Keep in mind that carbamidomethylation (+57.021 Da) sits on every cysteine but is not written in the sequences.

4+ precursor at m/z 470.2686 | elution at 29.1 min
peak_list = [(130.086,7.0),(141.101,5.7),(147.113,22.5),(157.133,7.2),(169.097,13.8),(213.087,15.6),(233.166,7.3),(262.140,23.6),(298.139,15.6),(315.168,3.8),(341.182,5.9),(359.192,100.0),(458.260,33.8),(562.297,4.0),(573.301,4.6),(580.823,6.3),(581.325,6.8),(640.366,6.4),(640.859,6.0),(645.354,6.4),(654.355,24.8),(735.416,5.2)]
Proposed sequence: LAKDHGLKPAEFIVPDK (prob. 90%)
PTMs: none
Error: +2.2 ppm
Share of listed intensity explained: 92%
Backbone bonds with an ion: 7 of 16
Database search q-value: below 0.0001
Protein match: Lon protease (lon, B8GX12)
Position in protein: 506-522
Protein's organism: Caulobacter vibrioides
Neutral mass: 1877.045 Da
Residues whose order the peaks leave open: L1-L7, K8-E11
Fragment annotation: y1-NH3 = 130.086, internal PA-CO = 141.101, y1 = 147.113, a2 = 157.133, internal PA = 169.097, internal PD = 213.087, y2 = 262.140, internal PAE = 298.139, internal AKD = 315.168, y3-H2O = 341.182, y3 = 359.192, y4 = 458.260, b11++ = 580.823, b11++ iso1 = 581.325, b12-H2O++ = 645.354, b12++ = 654.355, b7 = 735.416

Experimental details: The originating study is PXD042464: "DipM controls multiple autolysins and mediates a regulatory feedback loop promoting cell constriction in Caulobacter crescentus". Derived from Caulobacter vibrioides. The sample: strain: NA1000 derivative; material: cells; extract: anti-FLAG co-immunoprecipitation after formaldehyde crosslinking. The protease here was trypsin. Which instrument and fragmentation? Q Exactive Plus and HCD.